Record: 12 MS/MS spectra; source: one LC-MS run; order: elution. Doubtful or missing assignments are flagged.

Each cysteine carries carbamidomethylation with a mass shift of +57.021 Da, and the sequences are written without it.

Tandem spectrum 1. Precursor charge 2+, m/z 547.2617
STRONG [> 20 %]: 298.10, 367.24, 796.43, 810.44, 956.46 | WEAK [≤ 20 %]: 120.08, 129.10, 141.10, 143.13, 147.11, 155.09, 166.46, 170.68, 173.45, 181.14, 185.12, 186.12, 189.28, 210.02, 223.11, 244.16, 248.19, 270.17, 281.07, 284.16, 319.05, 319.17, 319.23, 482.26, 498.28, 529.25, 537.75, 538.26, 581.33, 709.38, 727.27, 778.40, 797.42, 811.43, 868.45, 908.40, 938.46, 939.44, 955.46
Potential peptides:
* HCSQVDSVR(+6) | 0.99
Theoretical neutral mass: 1092.5078 Da
Error: +1.0 ppm
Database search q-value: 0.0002
Annotated peaks:
- 181.14: y1
- 298.10: b2
- 367.24: y3
- 482.26: y4
- 538.26: prec-H2O++
- 581.33: y5
- 709.38: y6
- 727.27: b6
- 778.40: y7-H2O
- 796.43: y7
- 938.46: y8-H2O
- 939.44: y8-NH3
- 956.46: y8

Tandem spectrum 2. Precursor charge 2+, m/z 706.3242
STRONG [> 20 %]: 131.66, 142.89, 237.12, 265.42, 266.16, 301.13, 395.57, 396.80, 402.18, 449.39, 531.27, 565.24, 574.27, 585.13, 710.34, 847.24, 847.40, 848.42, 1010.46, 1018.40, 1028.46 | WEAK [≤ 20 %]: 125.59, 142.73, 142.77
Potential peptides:
* TYHYHCGVQDK(+4) | 0.99
Theoretical neutral mass: 1410.6288 Da
Error: +3.5 ppm
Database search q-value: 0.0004
Annotated peaks:
- 237.12: a2
- 266.16: y2
- 301.13: internal-YH
- 402.18: b3
- 565.24: b4
- 574.27: y9++
- 710.34: y6
- 847.40: y7
- 1010.46: y8
- 1018.40: b8

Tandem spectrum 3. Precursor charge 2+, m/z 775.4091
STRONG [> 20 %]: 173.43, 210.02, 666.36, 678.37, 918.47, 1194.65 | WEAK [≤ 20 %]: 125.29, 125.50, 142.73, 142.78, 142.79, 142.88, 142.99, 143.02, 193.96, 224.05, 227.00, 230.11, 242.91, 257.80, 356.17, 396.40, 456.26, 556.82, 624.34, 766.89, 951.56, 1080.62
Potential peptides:
* AFHNEAQVNPER(+6)K(+4) | 0.90
Theoretical neutral mass: 1548.8042 Da
Error: -0.4 ppm
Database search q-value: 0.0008
Annotated peaks:
- 356.17: b3
- 666.36: y11++
- 766.89: prec-NH3++
- 951.56: y8
- 1080.62: y9
- 1194.65: y10

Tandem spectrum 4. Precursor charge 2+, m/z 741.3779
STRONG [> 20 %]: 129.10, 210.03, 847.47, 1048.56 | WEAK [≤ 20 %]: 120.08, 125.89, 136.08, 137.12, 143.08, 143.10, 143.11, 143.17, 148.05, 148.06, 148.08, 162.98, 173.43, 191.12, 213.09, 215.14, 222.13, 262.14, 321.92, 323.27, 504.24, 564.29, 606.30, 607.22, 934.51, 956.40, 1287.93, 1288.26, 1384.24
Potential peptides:
* AFSQNSGLINHQR(+10) | 0.90
Theoretical neutral mass: 1480.7410 Da
Error: +0.1 ppm
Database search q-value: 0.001
Annotated peaks:
- 120.08: imm F
- 191.12: a2
- 564.29: y4
- 847.47: y7
- 934.51: y8
- 1048.56: y9

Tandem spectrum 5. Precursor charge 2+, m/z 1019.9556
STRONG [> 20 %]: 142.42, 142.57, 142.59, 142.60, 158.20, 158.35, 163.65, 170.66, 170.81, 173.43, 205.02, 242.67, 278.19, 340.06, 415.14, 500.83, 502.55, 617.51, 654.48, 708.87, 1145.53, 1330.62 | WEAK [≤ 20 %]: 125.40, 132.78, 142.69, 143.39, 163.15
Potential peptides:
* EYSSELNAPSQESDSHPR(+6) | 0.60
Annotated peaks:
- 278.19: y2
- 1145.53: y10
- 1330.62: y12

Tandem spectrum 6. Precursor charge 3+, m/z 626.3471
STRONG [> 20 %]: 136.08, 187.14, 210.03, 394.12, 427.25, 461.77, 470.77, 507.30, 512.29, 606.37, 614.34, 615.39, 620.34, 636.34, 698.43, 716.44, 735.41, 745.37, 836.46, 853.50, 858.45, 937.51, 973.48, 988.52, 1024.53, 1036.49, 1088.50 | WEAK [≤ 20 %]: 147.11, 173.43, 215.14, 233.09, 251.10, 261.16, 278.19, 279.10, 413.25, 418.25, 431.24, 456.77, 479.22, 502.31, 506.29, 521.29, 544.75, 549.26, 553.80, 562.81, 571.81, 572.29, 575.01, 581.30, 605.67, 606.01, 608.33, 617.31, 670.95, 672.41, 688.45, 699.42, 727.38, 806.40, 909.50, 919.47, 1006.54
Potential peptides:
* R(+6)PELLTHSTTEVTQPR(+6) | 0.99
Theoretical neutral mass: 1876.0205 Da
Error: -0.6 ppm
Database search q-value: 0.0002
Annotated peaks:
- 187.14: internal-LT-CO
- 215.14: internal-LT
- 261.16: y2-NH3
- 278.19: y2
- 418.25: b7-H2O++
- 427.25: b7++
- 461.77: b8-H2O++
- 470.77: b8++
- 502.31: b4
- 507.30: y4
- 512.29: b9-H2O++
- 521.29: b9++
- 562.81: b10-H2O++
- 571.81: b10++
- 572.29: y10-H2O++
- 581.30: y10++
- 606.37: y5
- 615.39: b5
- 620.34: prec-H2O+++
- 636.34: b11++
- 698.43: b6-H2O
- 699.42: b6-NH3
- 716.44: b6
- 727.38: b13-H2O++
- 735.41: y6
- 836.46: y7
- 853.50: b7
- 937.51: y8
- 1006.54: y9-H2O
- 1024.53: y9

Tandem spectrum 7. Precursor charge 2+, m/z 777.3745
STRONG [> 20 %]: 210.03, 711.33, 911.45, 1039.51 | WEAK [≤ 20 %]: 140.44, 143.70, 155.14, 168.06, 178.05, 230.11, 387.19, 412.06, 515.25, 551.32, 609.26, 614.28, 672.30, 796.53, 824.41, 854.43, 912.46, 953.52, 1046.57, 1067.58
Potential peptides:
* LGDTQQSIPGNEER(+10) | 0.90
Theoretical neutral mass: 1552.7357 Da
Error: -0.8 ppm
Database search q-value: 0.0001
Annotated peaks:
- 230.11: internal-TQ
- 387.19: b4
- 515.25: b5
- 614.28: y5
- 711.33: y6
- 824.41: y7
- 911.45: y8
- 1039.51: y9

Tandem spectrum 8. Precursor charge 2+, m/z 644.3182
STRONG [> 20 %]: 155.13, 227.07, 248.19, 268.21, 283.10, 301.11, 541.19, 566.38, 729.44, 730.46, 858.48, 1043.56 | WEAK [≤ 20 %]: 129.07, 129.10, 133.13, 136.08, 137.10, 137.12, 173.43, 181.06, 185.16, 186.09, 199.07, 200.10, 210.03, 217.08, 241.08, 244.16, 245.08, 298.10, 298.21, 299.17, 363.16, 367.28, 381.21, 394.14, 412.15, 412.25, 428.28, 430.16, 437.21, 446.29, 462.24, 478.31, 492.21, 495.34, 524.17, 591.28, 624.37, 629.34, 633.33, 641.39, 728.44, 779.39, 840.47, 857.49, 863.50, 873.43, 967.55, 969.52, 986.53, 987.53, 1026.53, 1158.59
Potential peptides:
* EDGQEYAQVIK(+8) | 0.99
Theoretical neutral mass: 1286.6234 Da
Error: -1.2 ppm
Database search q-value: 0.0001
Annotated peaks:
- 136.08: imm Y
- 137.12: y1-H2O
- 155.13: y1
- 186.09: internal-GQ
- 200.10: internal-AQ
- 217.08: a2
- 227.07: b2-H2O
- 245.08: b2
- 268.21: y2
- 299.17: internal-AQV
- 301.11: internal-DGQ
- 363.16: internal-YAQ
- 367.28: y3
- 412.15: b4-H2O
- 412.25: internal-AQVI
- 430.16: b4
- 462.24: internal-YAQV
- 478.31: y4-NH3
- 492.21: internal-QEYA
- 495.34: y4
- 541.19: b5-H2O
- 566.38: y5
- 729.44: y6
- 840.47: y7-H2O
- 858.48: y7
- 969.52: y8-NH3
- 986.53: y8
- 987.53: y8 13C
- 1026.53: y9-NH3
- 1043.56: y9
- 1158.59: y10

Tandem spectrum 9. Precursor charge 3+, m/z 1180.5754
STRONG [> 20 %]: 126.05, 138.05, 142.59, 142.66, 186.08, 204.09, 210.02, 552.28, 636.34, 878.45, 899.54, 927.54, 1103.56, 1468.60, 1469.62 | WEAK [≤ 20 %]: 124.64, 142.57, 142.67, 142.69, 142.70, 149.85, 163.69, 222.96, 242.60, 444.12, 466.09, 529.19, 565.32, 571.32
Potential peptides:
* ESPR(+6)PLQLPGAEGPAISDGEEGGGEPGAGGGAAGAAGAGR(+6) | 0.60
Annotated peaks:
- 552.28: y15++
- 565.32: y7
- 636.34: y8
- 878.45: y12
- 899.54: a8
- 927.54: b8
- 1103.56: y15

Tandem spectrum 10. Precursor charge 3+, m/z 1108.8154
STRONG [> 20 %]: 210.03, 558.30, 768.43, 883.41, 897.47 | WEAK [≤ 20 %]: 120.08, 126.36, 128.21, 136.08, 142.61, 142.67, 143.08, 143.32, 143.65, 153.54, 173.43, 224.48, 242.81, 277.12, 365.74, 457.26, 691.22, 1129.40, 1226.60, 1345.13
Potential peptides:
* FEEESK(+4)EPVADEEEEDSDDDVEPITEFR(+6) | 0.90
Theoretical neutral mass: 3323.4246 Da
Error: -0.1 ppm
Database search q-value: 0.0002
Annotated peaks:
- 120.08: imm F
- 277.12: b2
- 457.26: y3
- 558.30: y4
- 768.43: y6
- 883.41: b7
- 897.47: y7
- 1226.60: y10

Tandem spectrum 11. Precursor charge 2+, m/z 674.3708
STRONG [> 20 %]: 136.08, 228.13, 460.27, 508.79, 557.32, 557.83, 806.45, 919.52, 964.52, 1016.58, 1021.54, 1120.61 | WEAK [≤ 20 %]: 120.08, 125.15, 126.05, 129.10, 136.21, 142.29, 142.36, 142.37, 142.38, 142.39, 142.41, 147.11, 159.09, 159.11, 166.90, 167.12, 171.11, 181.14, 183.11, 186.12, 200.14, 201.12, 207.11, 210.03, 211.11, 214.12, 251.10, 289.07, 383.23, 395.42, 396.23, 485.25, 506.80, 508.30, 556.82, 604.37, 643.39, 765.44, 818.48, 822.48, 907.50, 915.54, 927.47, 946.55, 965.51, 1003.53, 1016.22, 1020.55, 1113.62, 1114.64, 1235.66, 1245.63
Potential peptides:
* LNVGGTYFLTTR(+6) | 0.99
Theoretical neutral mass: 1346.7290 Da
Error: -1.4 ppm
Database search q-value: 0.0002
Annotated peaks:
- 120.08: imm F
- 136.08: imm Y
- 181.14: y1
- 200.14: a2
- 211.11: b2-NH3
- 214.12: internal-VGG
- 228.13: b2
- 383.23: y3
- 643.39: y5
- 806.45: y6
- 907.50: y7
- 964.52: y8
- 965.51: b9
- 1003.53: y9-H2O
- 1021.54: y9
- 1120.61: y10

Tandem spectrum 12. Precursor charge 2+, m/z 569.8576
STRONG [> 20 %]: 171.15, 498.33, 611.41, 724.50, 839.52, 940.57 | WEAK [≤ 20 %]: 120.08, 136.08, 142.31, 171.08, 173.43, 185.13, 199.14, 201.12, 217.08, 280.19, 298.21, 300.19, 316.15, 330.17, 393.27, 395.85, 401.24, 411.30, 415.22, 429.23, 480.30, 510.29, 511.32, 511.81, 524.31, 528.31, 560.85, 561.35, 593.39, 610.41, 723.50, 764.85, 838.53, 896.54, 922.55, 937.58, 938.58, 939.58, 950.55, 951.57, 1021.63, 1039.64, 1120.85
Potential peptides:
* VVTDLISLIR(+10) | 0.99
Theoretical neutral mass: 1137.6997 Da
Error: +0.8 ppm
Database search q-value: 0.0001
Annotated peaks:
- 171.15: a2
- 185.13: y1
- 199.14: b2
- 201.12: internal-VT
- 217.08: internal-TD
- 298.21: y2
- 300.19: b3
- 316.15: internal-VTD
- 330.17: internal-TDL
- 411.30: y3
- 415.22: b4
- 429.23: internal-VTDL
- 498.33: y4
- 510.29: b5-H2O
- 511.32: y9-H2O++
- 511.81: y9-NH3++
- 528.31: b5
- 560.85: prec-H2O++
- 561.35: prec-NH3++
- 611.41: y5
- 724.50: y6
- 839.52: y7
- 922.55: y8-H2O
- 940.57: y8
- 1021.63: y9-H2O
- 1039.64: y9

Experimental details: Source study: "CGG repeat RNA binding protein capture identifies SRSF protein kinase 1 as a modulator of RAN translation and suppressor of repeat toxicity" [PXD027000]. The sample analysed here came from Homo sapiens. Triplex SILAC HEK293T, PP7-tagged RNA baits captured with PCP-3xFLAG on M2 FLAG beads; on-bead DTT reduction and trypsin digestion; 50 cm PepMap C18 nano-LC, 180 min gradient; Orbitrap Fusion. Sample details: strain: HEK293T; material: cells; extract: FLAG pull-down of PP7-tagged RNA. The digest was prepared with trypsin. The fragmentation method was HCD, and the measurements were made on Orbitrap Fusion.